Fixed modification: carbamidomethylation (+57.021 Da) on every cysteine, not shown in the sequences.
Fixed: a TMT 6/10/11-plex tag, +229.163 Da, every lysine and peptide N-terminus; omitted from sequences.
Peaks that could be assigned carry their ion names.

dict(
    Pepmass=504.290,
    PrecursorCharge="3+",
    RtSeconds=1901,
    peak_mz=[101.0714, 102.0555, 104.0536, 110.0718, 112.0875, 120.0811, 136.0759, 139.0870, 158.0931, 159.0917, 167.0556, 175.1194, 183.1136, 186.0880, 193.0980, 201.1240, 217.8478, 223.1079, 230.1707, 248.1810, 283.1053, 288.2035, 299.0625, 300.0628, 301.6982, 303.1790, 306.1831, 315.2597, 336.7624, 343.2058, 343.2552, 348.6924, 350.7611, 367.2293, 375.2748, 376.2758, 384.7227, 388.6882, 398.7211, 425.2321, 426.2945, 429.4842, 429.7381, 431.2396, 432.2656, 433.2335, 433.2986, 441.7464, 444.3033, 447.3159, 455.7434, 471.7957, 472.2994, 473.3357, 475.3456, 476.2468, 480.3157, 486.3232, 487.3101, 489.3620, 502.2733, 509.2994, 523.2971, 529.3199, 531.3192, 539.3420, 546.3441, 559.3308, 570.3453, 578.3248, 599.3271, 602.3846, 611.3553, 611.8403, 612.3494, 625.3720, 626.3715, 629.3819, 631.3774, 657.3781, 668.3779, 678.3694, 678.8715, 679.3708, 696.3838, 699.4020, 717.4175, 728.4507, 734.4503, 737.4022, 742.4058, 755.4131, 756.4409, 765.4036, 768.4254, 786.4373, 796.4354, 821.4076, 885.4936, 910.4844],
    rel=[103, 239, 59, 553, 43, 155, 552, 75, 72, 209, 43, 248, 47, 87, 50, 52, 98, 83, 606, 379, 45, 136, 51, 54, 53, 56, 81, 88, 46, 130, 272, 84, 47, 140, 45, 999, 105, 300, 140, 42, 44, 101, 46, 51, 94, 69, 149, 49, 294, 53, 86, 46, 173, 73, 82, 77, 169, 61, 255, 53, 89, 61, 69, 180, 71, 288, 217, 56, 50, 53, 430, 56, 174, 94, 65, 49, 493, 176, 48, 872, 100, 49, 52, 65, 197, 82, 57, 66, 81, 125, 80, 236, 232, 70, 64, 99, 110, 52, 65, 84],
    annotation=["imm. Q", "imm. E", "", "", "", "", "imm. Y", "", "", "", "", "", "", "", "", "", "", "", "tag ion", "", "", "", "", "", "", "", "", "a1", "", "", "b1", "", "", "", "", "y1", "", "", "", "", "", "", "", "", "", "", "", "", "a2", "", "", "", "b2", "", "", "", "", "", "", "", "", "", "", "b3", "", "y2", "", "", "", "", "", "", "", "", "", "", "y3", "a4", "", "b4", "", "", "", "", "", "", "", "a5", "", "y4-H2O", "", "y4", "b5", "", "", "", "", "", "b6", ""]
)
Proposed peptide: LEGQVESYK
Match confidence: 99%
Modifications: only the fixed ones
Chemical formula: C62[13C]8H113N13[15N]2O21
Monoisotopic mass: 1509.8445 Da
Matched intensity: 43%
Cleavages seen: 8 of 8
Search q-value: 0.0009
Residues whose order the peaks leave open: none

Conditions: The origin of the sample is Rattus norvegicus. Experimental condition: material: adenohypophysis; multiplexed conditions: negative control and GnRH (gonadorelin) treated. Peptides were generated by digestion with trypsin. Instrument = Q Exactive HF; fragmentation = HCD.